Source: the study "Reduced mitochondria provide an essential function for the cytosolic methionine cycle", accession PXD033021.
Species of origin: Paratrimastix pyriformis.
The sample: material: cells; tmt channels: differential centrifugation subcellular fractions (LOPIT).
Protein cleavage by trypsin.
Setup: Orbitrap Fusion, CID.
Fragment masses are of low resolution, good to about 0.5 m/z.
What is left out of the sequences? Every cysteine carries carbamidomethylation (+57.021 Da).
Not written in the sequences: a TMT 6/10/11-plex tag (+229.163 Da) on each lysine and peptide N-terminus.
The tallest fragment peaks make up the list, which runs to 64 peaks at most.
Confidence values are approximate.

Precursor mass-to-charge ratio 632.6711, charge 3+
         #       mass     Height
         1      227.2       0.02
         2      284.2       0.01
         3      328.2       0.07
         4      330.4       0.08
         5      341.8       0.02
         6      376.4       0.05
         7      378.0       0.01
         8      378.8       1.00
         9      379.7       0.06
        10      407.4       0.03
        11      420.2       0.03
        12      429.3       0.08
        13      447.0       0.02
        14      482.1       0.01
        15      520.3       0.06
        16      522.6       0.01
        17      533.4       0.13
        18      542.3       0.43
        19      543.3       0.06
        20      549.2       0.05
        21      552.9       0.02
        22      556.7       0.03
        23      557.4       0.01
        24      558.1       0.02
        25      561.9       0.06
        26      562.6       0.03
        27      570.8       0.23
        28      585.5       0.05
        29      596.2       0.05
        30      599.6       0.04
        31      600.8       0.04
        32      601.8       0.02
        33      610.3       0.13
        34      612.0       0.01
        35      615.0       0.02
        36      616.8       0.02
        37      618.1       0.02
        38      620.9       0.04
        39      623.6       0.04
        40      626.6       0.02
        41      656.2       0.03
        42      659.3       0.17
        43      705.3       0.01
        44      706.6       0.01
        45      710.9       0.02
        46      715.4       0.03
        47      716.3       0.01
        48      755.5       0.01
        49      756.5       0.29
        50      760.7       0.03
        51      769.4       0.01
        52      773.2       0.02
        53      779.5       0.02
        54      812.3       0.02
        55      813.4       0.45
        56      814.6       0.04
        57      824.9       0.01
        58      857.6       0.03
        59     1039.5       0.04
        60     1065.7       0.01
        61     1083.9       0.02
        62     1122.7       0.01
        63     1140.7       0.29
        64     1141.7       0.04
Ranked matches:
  EPEPMPETPPWK | 0.99
Modifications: only the fixed ones
Explained intensity: 76%
Cleavages seen: 6 of 11
Observed mass: 1894.991 Da
What each peak is: 330.4 y3++; 376.4 y1; 378.8 y4++; 429.3 y5++; 520.3 b7++; 533.4 y7-H2O++; 542.3 y7++; 561.9 b8-H2O++; 570.8 b8++; 585.5 b3; 610.3 b9-H2O++; 659.3 y3; 756.5 y4; 813.4 b5; 814.6 b5 isotope; 857.6 y5; 1039.5 b7; 1140.7 b8; 1141.7 b8 isotope